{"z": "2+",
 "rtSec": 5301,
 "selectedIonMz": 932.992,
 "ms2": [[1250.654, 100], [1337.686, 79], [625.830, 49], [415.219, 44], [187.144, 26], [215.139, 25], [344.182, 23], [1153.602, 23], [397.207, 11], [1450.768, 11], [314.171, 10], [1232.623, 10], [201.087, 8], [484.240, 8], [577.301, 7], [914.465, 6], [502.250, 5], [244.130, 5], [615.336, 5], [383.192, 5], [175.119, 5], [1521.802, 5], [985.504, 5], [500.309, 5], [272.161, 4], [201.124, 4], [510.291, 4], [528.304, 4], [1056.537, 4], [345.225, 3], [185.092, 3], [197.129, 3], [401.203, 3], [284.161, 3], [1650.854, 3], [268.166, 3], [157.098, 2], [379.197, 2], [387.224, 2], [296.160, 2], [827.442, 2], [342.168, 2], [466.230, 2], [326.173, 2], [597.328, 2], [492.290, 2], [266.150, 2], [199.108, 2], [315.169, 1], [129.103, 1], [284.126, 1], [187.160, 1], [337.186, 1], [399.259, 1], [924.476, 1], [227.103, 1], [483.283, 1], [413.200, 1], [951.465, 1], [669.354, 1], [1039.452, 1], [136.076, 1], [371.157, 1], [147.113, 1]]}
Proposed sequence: TIEALSPPAASYTAFGLR 99%
PTMs: none
Monoisotopic mass: 1863.9731 Da
Share of listed intensity explained: 87%
Backbone bonds with an ion: 11 of 17
From protein: Ribosomal RNA small subunit methyltransferase I (rsmI, A0ABX6EE28)
Residues: 2-19
Order not shown by the fragments: T1-I2, P8-A9, A10-S11, Y12-A14, G16-L17
Assigned peaks: 136.076 = Y immonium, 157.098 = int. SP-28, 175.119 = y1, 185.092 = int. SP, 187.144 = a2, 197.129 = b2-18, 201.087 = int. EA, 201.124 = int. LS, 215.139 = b2, 266.150 = int. PPA, 272.161 = int. ALS, 296.160 = int. IEA-18, 314.171 = int. IEA, 326.173 = b3-18, 337.186 = int. PPAA, 344.182 = b3, 345.225 = y3, 387.224 = a4, 397.207 = b4-18, 401.203 = int. EALS, 415.219 = b4, 492.290 = y4, 500.309 = a5, 510.291 = b5-18, 528.304 = b5, 577.301 = y11^2, 597.328 = b6-18, 615.336 = b6, 625.830 = y12^2, 827.442 = y7, 924.476 = precursor-17^2, 985.504 = y9, 1153.602 = y11, 1250.654 = y12, 1337.686 = y13, 1450.768 = y14, 1521.802 = y15, 1650.854 = y16

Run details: Material from Methylocystis hydrogenophila was analysed. Experimental condition: strain: SC2; material: cells. Enzyme used for proteolysis: trypsin. Instrument | Q Exactive.